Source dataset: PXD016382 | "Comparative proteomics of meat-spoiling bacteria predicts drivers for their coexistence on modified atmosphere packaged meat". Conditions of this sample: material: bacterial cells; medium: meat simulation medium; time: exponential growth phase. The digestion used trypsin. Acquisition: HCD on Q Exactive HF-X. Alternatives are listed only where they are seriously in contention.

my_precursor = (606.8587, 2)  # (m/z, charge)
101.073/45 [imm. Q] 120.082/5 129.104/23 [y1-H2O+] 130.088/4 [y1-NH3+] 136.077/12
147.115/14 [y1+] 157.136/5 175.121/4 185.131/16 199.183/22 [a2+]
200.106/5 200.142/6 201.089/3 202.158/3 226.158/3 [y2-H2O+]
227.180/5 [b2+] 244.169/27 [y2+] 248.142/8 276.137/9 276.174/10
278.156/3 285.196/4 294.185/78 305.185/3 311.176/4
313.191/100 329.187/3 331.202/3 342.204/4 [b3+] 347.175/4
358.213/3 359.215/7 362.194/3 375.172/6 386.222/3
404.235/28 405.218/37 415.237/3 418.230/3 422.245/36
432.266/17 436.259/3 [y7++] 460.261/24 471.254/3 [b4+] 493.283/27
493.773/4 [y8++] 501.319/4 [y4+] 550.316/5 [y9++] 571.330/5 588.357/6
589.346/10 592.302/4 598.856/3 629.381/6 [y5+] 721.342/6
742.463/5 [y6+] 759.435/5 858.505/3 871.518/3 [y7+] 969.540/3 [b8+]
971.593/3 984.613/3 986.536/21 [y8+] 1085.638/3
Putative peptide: LIDELQTRPK
Assignment confidence: 0.99
Mods: none | Molecular formula: C53H93N15O17 | Calculated mass: 1211.6874 Da | Matched intensity: 28% | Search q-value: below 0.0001 | Stretches of unproven order: T7-R8